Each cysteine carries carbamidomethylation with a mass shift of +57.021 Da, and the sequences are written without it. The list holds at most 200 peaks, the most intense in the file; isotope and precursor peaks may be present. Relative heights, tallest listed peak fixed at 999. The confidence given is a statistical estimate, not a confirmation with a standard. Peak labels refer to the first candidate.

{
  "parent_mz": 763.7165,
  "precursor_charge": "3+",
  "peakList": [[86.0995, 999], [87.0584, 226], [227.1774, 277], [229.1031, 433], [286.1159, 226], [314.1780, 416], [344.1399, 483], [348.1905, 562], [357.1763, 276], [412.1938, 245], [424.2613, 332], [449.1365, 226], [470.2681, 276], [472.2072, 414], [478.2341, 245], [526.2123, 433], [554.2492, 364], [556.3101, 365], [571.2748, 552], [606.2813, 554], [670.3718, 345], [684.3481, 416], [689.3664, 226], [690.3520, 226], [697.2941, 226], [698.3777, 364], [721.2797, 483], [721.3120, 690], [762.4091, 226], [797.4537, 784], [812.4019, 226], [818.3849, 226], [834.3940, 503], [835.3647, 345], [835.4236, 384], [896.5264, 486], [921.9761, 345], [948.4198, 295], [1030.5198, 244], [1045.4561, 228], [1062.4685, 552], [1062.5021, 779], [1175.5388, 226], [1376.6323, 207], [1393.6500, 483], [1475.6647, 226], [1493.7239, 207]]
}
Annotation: 348.19 [y3], 606.28 [y5], 721.31 [y6], 834.39 [y7], 948.42 [y8], 1062.47 [y9], 1175.54 [y10], 1393.65 [y12], 227.18 [b2], 470.27 [b5], 698.38 [b7], 797.45 [b8], 896.53 [b9], 1045.46 [y9-NH3], 1376.63 [y12-NH3], 1475.66 [y13-NH3], 472.21 [int(NLDE)], 86.10 [L/I immonium]
Peptide: ILGADLDVVMSLNNLDEESNK
Posterior probability: 99%
Close rivals: none
Theoretical neutral mass: 2288.1206 Da; Error: +3.1 ppm; Cleavages seen: 12 of 20; Organism: Homo sapiens; Residues whose order the peaks leave open: G3-D5, L6-D7, M10-S11, S19-K21

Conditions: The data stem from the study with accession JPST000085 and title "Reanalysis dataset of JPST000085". Source species: Homo sapiens. Deep single-shot proteome profiling of a human induced pluripotent stem cell line using a two-meter monolithic silica C18 capillary column without prefractionation. There are no experimental groups; runs appear to be repeated analyses of three samples. Sample conditions: strain: 585A1 induced pluripotent stem cell line; material: cells. Digestion protease: trypsin. Acquired on TripleTOF 5600.